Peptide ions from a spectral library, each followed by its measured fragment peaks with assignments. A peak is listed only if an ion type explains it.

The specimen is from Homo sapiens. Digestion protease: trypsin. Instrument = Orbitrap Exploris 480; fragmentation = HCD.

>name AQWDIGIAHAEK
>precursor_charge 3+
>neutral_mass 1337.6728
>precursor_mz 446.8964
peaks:
110.071=0.33(immonium H) 129.102=0.42(y1-H2O) 130.085=0.24(y1-NH3) 143.118=0.19(internal IG-CO) 147.112=0.41(y1) 159.091=0.96(immonium W)
171.112=0.13(internal IG) 183.076=0.75(b2-NH3) 200.102=0.75(b2) 201.123=0.66(internal DI-CO) 209.103=0.22(internal AH) 229.117=0.07(internal DI)
276.156=0.09(y2) 280.140=0.10(internal AHA) 286.137=0.08(internal DIG) 302.113=0.40(internal WD) 347.188=0.22(y3) 363.201=0.11(y7(2+))
379.209=0.14(internal GIAH) 419.742=0.13(y8(2+)) 484.250=0.32(y4) 555.286=0.58(y5) 561.782=0.13(y10-NH3(2+)) 668.369=0.15(y6)
725.392=1.00(y7) 838.474=0.35(y8) 953.501=0.32(y9)
Est. probability: 99%

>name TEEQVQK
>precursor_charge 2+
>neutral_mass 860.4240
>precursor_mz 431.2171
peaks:
129.102=1.00(y1-H2O) 130.086=0.24(y1-NH3) 147.112=0.34(y1) 203.102=0.32(a2) 231.096=0.16(b2) 258.145=0.20(y2-NH3)
275.168=0.12(y2) 374.237=0.12(y3) 631.336=0.12(y5)
Est. probability: 98%

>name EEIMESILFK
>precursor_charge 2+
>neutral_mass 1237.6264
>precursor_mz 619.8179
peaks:
120.080=0.73(immonium F) 129.102=0.79(y1-H2O) 130.086=0.41(y1-NH3) 147.112=0.77(y1) 173.128=0.18(internal SI-CO) 201.123=0.33(internal SI)
217.080=0.10(internal ES) 217.136=0.24(internal IM-CO) 231.097=0.95(a2) 233.095=0.13(internal ME-CO) 241.081=0.51(b2-H2O) 245.131=0.15(internal IM)
259.094=0.95(b2) 261.090=0.30(internal ME) 261.160=0.12(internal LF) 276.170=0.14(y2-H2O) 294.180=0.76(y2) 312.155=0.19(internal ESI-H2O)
314.207=0.17(internal SIL) 330.111=0.19(internal MES-H2O) 330.166=0.24(internal ESI) 348.122=0.19(internal MES) 354.166=0.40(b3-H2O) 372.173=0.11(b3)
407.265=0.65(y3) 461.202=0.24(internal IMES) 546.292=0.11(y9-H2O(2+)) 607.380=0.58(y5) 718.415=0.14(y6-H2O) 736.420=0.88(y6)
867.460=1.00(y7) 980.545=0.33(y8)
Est. probability: 99%